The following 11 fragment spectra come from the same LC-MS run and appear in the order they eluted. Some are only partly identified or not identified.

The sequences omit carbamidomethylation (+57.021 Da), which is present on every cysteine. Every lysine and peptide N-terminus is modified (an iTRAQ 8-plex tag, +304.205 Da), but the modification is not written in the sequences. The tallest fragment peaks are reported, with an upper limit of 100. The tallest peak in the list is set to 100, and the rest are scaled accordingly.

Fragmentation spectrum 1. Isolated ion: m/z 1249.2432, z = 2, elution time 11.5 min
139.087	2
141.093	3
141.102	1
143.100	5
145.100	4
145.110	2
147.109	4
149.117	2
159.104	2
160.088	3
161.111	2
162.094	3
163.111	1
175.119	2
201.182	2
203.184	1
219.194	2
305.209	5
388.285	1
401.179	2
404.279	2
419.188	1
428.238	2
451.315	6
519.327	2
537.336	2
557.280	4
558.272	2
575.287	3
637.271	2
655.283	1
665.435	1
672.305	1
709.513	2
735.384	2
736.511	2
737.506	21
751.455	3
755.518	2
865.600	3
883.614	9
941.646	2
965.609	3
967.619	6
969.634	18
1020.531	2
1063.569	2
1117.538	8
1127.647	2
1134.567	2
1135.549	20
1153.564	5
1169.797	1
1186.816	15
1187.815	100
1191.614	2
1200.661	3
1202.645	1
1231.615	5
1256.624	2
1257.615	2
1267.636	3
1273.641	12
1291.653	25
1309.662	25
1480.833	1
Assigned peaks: none
Possible identities: unknown

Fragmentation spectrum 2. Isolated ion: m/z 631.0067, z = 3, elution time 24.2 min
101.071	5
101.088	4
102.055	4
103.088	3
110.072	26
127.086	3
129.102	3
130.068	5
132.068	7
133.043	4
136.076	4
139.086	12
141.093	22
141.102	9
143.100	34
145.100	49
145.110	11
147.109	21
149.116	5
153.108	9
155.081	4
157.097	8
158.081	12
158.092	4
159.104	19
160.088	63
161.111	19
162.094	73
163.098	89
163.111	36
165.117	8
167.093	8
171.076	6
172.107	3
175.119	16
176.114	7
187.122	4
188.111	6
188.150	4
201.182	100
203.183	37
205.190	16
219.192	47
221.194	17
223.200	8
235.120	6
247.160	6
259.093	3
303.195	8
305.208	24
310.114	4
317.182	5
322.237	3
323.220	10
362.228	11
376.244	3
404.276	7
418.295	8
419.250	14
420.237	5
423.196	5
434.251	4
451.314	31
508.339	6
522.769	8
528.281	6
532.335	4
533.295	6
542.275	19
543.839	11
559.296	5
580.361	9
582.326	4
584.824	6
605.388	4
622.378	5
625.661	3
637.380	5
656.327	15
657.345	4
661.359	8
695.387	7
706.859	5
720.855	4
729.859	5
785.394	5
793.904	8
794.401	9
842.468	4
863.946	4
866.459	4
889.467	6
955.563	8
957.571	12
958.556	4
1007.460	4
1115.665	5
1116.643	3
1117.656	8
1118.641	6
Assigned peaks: none
Possible identities: unassigned

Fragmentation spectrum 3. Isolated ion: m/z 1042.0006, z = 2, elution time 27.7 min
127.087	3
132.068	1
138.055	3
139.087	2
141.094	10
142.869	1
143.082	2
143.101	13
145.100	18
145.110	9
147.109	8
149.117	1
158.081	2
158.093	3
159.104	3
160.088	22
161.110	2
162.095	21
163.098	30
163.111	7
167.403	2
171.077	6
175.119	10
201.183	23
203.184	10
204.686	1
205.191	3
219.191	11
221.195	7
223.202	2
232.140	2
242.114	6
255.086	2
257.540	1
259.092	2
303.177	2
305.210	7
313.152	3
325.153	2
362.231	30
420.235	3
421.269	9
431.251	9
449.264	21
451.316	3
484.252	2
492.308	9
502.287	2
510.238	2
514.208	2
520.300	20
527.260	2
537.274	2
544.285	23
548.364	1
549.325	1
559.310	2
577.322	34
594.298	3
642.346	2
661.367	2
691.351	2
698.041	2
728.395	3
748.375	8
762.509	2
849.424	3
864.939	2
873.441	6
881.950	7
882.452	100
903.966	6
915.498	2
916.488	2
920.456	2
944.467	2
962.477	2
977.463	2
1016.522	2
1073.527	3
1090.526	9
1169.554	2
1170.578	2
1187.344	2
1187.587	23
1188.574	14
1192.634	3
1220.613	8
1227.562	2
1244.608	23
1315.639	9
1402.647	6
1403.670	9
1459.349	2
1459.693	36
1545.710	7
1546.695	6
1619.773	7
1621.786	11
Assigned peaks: none
Possible identities: not identified

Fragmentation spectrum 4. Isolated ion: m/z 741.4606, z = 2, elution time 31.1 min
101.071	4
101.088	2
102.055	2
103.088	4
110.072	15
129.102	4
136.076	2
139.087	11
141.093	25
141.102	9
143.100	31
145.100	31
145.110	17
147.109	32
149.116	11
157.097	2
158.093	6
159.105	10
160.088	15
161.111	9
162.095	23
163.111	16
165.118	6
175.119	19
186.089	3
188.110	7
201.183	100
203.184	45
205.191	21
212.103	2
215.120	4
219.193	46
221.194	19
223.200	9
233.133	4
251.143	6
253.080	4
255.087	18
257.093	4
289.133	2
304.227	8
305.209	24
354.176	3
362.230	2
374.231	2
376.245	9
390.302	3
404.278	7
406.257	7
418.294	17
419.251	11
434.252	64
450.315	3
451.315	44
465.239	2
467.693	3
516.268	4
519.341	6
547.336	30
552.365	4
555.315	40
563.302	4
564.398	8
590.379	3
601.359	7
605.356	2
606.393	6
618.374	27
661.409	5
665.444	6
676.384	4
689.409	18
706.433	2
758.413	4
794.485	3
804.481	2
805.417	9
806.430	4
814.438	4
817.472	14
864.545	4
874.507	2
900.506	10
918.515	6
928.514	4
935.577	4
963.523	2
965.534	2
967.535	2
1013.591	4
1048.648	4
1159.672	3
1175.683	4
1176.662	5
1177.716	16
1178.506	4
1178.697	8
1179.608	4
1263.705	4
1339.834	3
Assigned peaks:
434.252,b1
451.315,y1
547.336,b2
618.374,b3
305.209,whole tag
689.409,b4
817.472,b5
900.506,b6-H2O
564.398,y2
406.257,a1
918.515,b6
519.341,a2
665.444,y3
864.545,y5
101.071,immonium Q
1013.591,b7-H2O
935.577,y6
590.379,a3
102.055,immonium E
Possible identities:
1. ELAAQTIK	0.90

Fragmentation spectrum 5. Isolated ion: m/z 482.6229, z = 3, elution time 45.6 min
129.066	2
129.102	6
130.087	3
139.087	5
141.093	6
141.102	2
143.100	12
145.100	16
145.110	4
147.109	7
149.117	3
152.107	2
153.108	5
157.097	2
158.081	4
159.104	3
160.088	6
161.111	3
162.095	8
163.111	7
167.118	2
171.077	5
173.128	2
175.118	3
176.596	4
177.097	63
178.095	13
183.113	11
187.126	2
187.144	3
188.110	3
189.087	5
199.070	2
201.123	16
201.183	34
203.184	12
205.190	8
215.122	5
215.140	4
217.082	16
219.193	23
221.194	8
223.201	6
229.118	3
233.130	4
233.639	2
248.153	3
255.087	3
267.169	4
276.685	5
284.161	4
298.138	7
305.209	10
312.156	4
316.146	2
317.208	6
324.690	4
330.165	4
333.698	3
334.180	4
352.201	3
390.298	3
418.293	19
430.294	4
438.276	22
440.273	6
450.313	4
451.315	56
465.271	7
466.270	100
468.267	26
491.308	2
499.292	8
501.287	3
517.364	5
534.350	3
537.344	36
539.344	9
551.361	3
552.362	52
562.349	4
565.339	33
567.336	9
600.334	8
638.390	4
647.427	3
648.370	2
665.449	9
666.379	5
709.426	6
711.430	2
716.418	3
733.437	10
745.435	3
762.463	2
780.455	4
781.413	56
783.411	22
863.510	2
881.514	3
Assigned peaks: none
Possible identities: no peptide assigned

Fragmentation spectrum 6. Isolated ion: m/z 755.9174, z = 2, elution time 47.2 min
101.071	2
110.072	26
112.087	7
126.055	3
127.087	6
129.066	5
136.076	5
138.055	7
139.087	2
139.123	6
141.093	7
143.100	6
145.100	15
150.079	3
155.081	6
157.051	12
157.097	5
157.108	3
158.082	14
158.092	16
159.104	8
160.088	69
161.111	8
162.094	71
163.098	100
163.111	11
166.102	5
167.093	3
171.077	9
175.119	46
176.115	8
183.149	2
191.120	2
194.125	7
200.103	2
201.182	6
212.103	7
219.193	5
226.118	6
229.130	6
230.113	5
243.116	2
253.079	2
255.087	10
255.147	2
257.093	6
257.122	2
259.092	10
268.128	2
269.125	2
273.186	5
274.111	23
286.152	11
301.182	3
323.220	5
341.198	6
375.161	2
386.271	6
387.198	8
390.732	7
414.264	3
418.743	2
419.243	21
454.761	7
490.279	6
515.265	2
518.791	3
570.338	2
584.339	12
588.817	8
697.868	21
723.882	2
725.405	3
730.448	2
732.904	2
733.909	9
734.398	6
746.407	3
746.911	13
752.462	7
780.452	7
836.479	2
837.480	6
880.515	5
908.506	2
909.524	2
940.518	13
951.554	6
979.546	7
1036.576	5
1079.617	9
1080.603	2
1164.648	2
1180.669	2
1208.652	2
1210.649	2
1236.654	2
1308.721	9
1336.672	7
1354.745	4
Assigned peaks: none
Possible identities: not identified

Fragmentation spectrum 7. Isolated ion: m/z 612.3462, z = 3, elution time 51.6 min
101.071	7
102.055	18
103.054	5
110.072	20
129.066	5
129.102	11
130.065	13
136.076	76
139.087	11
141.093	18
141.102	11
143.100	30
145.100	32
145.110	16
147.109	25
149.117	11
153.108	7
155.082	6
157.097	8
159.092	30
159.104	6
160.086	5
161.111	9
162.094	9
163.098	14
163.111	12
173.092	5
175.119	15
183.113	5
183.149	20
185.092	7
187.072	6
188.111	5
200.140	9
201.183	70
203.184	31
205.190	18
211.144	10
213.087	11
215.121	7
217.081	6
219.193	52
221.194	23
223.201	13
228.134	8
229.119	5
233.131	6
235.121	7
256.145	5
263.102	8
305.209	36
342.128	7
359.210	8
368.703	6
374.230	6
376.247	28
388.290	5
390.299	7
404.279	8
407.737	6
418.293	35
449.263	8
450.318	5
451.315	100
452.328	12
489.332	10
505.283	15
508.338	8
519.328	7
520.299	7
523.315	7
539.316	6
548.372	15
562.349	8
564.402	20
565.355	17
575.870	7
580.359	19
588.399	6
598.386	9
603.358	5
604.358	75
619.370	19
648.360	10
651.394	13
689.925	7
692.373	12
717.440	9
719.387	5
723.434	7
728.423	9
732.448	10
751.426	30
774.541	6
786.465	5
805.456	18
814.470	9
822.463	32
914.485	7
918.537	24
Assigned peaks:
451.315,y1
136.076,immonium Y
604.358,b3
305.209,whole tag
822.463,b5
751.426,b4
376.247,b1
102.055,immonium E
565.355,y2
489.332,b2
728.423,y3
228.134,int(AVG)
914.485,y5
723.434,a4
Possible identities:
1. ALDFAVGEYNK	0.90

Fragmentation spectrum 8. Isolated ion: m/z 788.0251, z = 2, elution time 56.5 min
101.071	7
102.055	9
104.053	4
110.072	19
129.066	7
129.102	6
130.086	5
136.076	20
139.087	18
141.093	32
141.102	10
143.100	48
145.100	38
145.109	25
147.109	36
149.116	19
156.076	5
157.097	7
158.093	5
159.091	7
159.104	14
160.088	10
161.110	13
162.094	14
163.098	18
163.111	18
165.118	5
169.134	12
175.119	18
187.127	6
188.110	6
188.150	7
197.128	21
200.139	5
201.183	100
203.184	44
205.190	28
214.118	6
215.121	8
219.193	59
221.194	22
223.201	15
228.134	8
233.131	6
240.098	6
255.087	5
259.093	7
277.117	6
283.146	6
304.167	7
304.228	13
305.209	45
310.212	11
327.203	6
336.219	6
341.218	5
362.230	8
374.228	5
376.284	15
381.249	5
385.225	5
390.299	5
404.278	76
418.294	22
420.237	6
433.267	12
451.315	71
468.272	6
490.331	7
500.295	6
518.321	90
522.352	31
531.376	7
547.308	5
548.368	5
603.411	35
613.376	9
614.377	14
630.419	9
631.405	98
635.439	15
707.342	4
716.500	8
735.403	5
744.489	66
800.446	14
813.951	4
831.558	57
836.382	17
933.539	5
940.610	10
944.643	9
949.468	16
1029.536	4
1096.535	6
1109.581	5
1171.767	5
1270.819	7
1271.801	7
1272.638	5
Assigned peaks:
631.405,b3
518.321,b2
404.278,b1
451.315,y1
744.489,b4
831.558,y5
305.209,whole tag
603.411,a3
522.352,y2
635.439,y3
376.284,a1
614.377,b3-NH3
310.212,int(IPV)
940.610,b6
944.643,y6
490.331,a2
341.218,int(NII)
1171.767,y8
381.249,int(PVIA)
Possible identities:
1. VNIIPVIAK	0.85

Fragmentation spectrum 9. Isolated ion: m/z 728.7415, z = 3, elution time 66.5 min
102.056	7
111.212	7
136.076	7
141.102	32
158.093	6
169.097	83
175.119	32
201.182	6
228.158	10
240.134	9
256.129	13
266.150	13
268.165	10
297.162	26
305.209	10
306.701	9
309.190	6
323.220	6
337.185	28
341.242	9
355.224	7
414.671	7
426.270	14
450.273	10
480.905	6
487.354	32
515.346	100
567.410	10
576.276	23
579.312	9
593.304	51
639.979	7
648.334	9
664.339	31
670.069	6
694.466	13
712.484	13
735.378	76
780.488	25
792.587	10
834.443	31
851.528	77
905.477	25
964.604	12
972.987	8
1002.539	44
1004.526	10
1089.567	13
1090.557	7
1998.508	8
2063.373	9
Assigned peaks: none
Possible identities: none found

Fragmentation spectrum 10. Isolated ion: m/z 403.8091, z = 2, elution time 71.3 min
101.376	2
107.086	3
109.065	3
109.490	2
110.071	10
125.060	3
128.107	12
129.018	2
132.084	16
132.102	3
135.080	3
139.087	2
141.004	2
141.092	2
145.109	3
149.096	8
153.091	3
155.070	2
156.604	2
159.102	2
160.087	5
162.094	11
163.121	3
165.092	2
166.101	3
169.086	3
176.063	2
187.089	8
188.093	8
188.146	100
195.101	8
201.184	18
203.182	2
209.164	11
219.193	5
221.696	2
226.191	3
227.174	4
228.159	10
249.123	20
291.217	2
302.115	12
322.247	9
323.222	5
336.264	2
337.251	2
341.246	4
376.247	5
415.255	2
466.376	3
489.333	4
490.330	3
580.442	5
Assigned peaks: none
Possible identities: no reliable match

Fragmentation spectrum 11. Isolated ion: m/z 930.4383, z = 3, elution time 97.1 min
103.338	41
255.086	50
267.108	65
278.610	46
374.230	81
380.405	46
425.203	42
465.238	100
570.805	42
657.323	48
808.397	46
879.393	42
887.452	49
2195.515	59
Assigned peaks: none
Possible identities: no peptide assigned

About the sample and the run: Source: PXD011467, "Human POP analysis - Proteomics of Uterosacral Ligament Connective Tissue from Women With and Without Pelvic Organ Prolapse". Sample: Homo sapiens. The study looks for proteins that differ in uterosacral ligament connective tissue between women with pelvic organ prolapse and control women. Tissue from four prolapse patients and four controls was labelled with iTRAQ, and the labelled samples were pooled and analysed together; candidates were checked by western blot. Recorded for this sample: material: uterosacral ligament connective tissue. Protease: trypsin. Measurements were performed with Q Exactive as the instrument.